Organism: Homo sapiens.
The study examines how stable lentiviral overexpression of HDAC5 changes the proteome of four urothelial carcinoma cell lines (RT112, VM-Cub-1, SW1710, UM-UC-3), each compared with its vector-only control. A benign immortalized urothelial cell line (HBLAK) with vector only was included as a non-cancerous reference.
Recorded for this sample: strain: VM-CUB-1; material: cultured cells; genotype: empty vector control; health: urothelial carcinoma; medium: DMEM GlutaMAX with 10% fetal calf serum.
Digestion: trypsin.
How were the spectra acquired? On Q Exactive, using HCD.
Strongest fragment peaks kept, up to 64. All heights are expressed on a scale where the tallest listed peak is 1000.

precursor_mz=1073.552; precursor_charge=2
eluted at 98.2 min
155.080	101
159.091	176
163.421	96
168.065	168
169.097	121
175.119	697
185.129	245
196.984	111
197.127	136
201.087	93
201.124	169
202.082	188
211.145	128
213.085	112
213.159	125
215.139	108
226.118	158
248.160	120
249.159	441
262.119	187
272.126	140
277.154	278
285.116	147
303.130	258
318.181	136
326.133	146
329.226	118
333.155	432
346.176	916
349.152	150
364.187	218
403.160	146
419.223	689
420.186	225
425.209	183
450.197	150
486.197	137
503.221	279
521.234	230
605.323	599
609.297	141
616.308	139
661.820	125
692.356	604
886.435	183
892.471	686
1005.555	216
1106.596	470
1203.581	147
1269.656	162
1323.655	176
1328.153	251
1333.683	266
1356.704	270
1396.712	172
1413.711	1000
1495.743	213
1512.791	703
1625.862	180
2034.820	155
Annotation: 248.160 [y2], 419.223 [y4], 605.323 [y6], 692.356 [y7], 892.471 [y9], 1005.555 [y10], 1106.596 [y11], 1269.656 [y12], 1356.704 [y13], 1413.711 [y14], 1512.791 [y15], 1625.862 [y16], 303.130 [b3], 450.197 [b4], 521.234 [b5], 1396.712 [y14-NH3], 1495.743 [y15-NH3], 285.116 [b3-H2O], 503.221 [b5-H2O], 616.308 [b6-H2O], 1323.655 [b13-H2O], 185.129 [internal AL], 197.127 [internal TL-H2O], 201.124 [internal LS], 202.082 [internal SN], 213.159 [internal LV], 215.139 [internal TL], 262.119 [internal NF], 333.155 [internal NFA], 349.152 [internal SNF], 420.186 [internal SNFA]
Candidates: {"TSNFALVGSYTLSLSSVGNTK": "very high"}
Modified residues: none | Molecular formula: C94H152N24O33 | Calculated monoisotopic mass: 2145.0954 Da | Protein: Anillin (ANLN, Q9NQW6) | Location: 936-956 | Observed mass: 2145.089 Da